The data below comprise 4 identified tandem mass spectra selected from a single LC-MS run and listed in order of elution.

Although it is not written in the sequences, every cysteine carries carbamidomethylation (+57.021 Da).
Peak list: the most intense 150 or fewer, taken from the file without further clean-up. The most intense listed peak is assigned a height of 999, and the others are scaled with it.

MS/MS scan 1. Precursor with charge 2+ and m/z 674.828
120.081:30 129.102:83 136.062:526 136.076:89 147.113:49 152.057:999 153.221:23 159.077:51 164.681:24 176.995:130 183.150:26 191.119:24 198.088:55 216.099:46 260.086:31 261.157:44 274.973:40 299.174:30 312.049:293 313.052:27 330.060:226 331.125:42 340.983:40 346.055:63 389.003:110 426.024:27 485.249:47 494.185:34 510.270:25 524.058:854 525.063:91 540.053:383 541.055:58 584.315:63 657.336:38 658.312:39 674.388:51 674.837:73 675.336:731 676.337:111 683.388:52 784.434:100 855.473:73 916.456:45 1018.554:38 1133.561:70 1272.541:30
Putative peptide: ASGDYATVVSHNK - 0.99
Theoretical neutral mass: 1347.6419 Da
Explained intensity: 15%
Backbone bonds with an ion: 10 of 12
Matched peaks:
- 129.102: y1-H2O
- 136.076: imm. Y
- 147.113: y1
- 159.077: b2
- 198.088: b3-H2O
- 216.099: b3
- 261.157: y2
- 331.125: b4
- 485.249: y4
- 494.185: b5
- 584.315: y5
- 683.388: y6
- 784.434: y7
- 855.473: y8
- 1133.561: y10

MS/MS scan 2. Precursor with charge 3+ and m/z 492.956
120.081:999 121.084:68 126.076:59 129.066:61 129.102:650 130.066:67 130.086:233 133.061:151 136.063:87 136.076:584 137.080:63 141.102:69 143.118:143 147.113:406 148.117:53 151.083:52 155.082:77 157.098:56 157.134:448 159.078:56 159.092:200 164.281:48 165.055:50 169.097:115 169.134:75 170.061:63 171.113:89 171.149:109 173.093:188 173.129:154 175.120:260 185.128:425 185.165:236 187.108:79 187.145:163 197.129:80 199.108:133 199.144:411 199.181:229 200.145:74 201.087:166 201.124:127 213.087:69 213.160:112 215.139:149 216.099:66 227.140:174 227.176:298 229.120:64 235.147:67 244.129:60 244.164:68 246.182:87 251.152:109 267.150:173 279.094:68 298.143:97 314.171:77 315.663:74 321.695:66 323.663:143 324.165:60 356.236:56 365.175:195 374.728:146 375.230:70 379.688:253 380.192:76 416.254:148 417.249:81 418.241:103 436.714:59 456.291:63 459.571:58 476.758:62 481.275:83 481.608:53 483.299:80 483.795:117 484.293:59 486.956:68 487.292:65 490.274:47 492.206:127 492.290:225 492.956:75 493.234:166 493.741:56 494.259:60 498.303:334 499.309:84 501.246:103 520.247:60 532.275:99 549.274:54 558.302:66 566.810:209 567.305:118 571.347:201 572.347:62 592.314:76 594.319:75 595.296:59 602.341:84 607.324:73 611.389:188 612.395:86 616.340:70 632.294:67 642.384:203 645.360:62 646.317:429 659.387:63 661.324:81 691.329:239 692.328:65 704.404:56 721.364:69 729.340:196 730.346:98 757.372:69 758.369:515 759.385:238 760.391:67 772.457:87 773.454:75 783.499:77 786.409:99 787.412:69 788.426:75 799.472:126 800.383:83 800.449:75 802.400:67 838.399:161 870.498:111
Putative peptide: RLIDLHSPAEVVK - 0.99
Theoretical neutral mass: 1475.8460 Da
Explained intensity: 19%
Backbone bonds with an ion: 7 of 12
Matched peaks:
- 129.102: y1-H2O
- 130.086: y1-NH3
- 147.113: y1
- 148.117: y1 isotope
- 173.129: y3^2
- 246.182: y2
- 321.695: y6^2
- 374.728: b6^2
- 375.230: b6^2 isotope
- 418.241: b7^2
- 481.275: b4-NH3
- 486.956: prec-H2O^3
- 487.292: prec-H2O^3 isotope
- 492.956: prec^3
- 498.303: b4
- 499.309: b4 isotope
- 558.302: b10-NH3^2
- 566.810: b10^2
- 611.389: b5
- 612.395: b5 isotope
- 616.340: b11^2
- 642.384: y6

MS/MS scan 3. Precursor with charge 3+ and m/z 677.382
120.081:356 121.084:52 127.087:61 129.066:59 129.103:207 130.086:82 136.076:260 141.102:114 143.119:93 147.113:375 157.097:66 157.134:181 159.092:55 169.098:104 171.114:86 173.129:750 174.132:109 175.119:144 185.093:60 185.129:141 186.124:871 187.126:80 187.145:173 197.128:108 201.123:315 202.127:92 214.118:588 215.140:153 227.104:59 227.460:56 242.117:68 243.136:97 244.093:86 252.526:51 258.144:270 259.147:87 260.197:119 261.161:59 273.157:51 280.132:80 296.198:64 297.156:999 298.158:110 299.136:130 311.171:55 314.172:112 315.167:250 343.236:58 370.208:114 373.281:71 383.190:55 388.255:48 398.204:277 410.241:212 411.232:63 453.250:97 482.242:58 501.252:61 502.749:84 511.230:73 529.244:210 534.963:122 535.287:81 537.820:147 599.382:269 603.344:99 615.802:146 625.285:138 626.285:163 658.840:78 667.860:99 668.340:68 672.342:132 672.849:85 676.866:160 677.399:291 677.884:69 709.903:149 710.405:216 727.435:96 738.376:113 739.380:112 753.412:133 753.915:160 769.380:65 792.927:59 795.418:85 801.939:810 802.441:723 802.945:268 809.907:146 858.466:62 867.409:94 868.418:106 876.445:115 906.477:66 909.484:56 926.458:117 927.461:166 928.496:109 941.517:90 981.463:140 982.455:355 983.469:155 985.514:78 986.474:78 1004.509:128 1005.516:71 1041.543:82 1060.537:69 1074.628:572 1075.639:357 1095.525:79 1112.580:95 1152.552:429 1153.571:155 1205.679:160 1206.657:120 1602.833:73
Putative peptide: NVTIPSGGVMPHIQPELLK - 0.90
Theoretical neutral mass: 2029.1030 Da
Explained intensity: 47%
Backbone bonds with an ion: 12 of 18
Matched peaks:
- 129.103: y1-H2O
- 130.086: y1-NH3
- 147.113: y1
- 186.124: a2
- 187.126: a2 isotope
- 187.145: y3^2
- 214.118: b2
- 260.197: y2
- 297.156: b3-H2O
- 298.158: b3-H2O isotope
- 299.136: int(PSGG)
- 315.167: b3
- 373.281: y3
- 398.204: int(PSGGV)
- 410.241: b4-H2O
- 411.232: b4-NH3
- 529.244: int(PSGGVM)
- 537.820: y9^2
- 599.382: y5
- 603.344: y10^2
- 709.903: y13^2
- 710.405: y6-NH3
- 727.435: y6
- 753.412: y14^2
- 753.915: y14^2 isotope
- 792.927: y15-H2O^2
- 801.939: y15^2
- 802.441: y15^2 isotope
- 802.945: y15^2 2nd isotope
- 858.466: y16^2
- 1074.628: y9
- 1075.639: y9 isotope
- 1205.679: y10

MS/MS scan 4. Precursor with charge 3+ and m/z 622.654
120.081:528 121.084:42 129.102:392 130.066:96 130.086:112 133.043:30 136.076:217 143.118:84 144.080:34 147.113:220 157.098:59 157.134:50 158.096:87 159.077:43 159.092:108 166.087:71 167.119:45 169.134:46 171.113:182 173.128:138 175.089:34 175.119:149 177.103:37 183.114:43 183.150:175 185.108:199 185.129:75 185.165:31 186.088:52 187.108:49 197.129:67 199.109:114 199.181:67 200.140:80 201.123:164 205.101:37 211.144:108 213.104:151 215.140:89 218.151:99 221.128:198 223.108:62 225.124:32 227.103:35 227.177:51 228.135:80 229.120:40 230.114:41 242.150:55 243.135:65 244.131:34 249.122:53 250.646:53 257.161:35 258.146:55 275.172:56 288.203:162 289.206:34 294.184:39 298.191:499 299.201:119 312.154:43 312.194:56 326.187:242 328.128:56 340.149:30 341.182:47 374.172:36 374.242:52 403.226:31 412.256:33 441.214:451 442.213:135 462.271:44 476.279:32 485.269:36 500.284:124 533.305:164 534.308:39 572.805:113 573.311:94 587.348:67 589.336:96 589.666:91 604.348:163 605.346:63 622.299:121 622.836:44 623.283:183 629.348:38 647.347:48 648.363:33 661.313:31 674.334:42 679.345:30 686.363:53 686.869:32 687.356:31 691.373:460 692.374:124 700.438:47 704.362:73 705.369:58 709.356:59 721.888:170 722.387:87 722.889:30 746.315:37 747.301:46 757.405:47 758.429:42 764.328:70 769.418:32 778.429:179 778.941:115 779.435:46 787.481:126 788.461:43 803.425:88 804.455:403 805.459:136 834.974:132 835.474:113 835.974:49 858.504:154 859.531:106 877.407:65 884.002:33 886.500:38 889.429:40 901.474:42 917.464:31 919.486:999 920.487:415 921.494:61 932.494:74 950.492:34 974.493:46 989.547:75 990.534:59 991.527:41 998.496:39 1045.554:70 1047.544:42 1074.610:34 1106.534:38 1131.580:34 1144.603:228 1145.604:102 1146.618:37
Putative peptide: TFNDATNIMASLNVVQK - 0.99
Theoretical neutral mass: 1864.9353 Da
Explained intensity: 17%
Backbone bonds with an ion: 10 of 16
Matched peaks:
- 120.081: imm. F
- 121.084: imm. F isotope
- 129.102: y1-H2O
- 130.086: y1-NH3
- 147.113: y1
- 221.128: a2
- 249.122: b2
- 257.161: y2-H2O
- 258.146: y2-NH3
- 275.172: y2
- 294.184: y5^2
- 374.242: y3
- 587.348: y5
- 686.363: y13-NH3^2
- 686.869: y13-NH3^2 isotope
- 700.438: y6
- 746.315: b7-H2O
- 747.301: b7-NH3
- 764.328: b7
- 787.481: y7
- 858.504: y8
- 877.407: b8
- 989.547: y9

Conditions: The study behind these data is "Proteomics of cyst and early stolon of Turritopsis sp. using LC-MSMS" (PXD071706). Conditions of this sample: organism: Turritopsis sp; material: cyst; treatment: mechanical injury. Enzyme: trypsin. Acquisition: HCD on LTQ Orbitrap.